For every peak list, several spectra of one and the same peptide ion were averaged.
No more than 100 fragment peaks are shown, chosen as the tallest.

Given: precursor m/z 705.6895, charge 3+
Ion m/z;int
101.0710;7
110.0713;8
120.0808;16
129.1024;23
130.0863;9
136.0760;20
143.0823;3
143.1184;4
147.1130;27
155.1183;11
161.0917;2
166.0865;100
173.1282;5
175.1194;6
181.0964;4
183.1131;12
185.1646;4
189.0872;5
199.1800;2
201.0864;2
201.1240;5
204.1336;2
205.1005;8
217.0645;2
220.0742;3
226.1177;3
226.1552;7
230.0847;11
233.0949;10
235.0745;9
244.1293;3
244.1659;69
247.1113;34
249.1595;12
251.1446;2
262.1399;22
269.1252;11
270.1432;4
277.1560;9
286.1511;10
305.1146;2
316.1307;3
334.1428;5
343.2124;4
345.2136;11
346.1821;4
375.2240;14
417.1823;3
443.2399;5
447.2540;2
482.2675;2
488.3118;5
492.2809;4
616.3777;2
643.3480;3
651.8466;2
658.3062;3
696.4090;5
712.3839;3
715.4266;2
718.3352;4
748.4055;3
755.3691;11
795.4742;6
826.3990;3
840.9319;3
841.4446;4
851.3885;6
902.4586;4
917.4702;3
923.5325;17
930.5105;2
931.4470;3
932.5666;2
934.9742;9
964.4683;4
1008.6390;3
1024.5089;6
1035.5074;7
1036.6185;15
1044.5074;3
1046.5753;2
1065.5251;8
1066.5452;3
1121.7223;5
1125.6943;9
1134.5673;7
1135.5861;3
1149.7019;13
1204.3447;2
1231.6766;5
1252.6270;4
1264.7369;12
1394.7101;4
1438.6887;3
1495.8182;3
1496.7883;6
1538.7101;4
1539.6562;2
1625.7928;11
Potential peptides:
  VM(ox)STGQTYNADRLGIFTPK (99%)
Modified residues: oxidation on M2
Formula: C92H147N25O30S
Calculated monoisotopic mass: 2114.0466 Da
Explained intensity: 35%
Cleavages seen: 9 of 18
Taxon: Escherichia coli
Stretches of unproven order: V1-M2, G5-Q6, T7-Y8, N9-I15
Labelled peaks: 101.0710 imm(Q) | 120.0808 imm(F) | 129.1024 y1-H2O | 130.0863 y1-NH3 | 136.0760 imm(Y) | 147.1130 y1 | 183.1131 b2-CH4SO | 226.1552 y2-H2O | 244.1659 y2 | 247.1113 b2 | 270.1432 b3-CH4SO | 316.1307 b3-H2O | 334.1428 b3 | 345.2136 y3 | 417.1823 b4-H2O | 492.2809 y4 | 718.3352 b13-H2O++ | 748.4055 y13++ | 840.9319 y15++ | 841.4446 y15++ iso1 | 934.9742 y17++ | 1231.6766 y11

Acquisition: Species sampled: Escherichia coli. Fragmented using HCD.